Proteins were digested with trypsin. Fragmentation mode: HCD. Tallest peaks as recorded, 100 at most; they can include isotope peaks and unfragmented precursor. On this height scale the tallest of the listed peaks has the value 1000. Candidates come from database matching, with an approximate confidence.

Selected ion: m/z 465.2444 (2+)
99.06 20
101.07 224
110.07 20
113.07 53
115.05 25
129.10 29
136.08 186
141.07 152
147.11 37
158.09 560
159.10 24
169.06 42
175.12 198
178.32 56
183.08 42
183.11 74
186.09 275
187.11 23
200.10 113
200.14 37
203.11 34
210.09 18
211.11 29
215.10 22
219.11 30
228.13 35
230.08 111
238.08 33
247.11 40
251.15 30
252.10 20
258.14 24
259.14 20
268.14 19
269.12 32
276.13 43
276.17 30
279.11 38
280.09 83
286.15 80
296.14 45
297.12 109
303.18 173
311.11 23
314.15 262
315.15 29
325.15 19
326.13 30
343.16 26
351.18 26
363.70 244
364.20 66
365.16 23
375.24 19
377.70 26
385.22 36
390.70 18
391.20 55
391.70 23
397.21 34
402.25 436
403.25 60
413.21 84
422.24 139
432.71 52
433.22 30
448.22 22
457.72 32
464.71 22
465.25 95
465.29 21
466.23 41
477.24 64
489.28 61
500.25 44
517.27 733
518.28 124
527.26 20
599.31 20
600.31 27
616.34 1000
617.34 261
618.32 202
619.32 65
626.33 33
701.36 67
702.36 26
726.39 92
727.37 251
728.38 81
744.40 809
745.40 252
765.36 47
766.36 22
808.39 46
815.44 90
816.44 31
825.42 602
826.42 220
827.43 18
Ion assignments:
175.12  y1
303.18  y2
402.25  y3
517.27  y4
259.14  y4^2
616.34  y5
744.40  y6
815.44  y7
186.09  b2
314.15  b3
413.21  b4
385.22  y3-NH3
500.25  y4-NH3
599.31  y5-NH3
726.39  y6-H2O
727.37  y6-NH3
363.70  y6-H2O^2
169.06  b2-NH3
296.14  b3-H2O
297.12  b3-NH3
158.09  a2
286.15  a3
465.25  p^2
187.11  VD-CO internal
200.10  AQ internal
200.14  QV-CO internal
215.10  VD internal
228.13  QV internal
343.16  QVD internal
101.07  Q immonium
159.10  a2+i
315.15  b3+i
364.20  y6-H2O^2+i
403.25  y3+i
518.28  y4+i
617.34  y5+i
728.38  y6-NH3+i
745.40  y6+i
816.44  y7+i
Best hit: NAQVDVQR
Posterior probability: 99%
Modified residues: none | Formula: C37H64N14O14 | Theoretical neutral mass: 928.4726 Da | Precursor error: +1.7 ppm | Backbone bonds with an ion: 7 of 7 | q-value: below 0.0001 | Residues the ladder does not order: none
Probable second peptide in the scan: YM(ox)ENVTR, 2+, precursor 464.71. Ions: y2 276.17, b2 311.11, y3 375.24, y4 489.28, y5 618.32, y6 765.36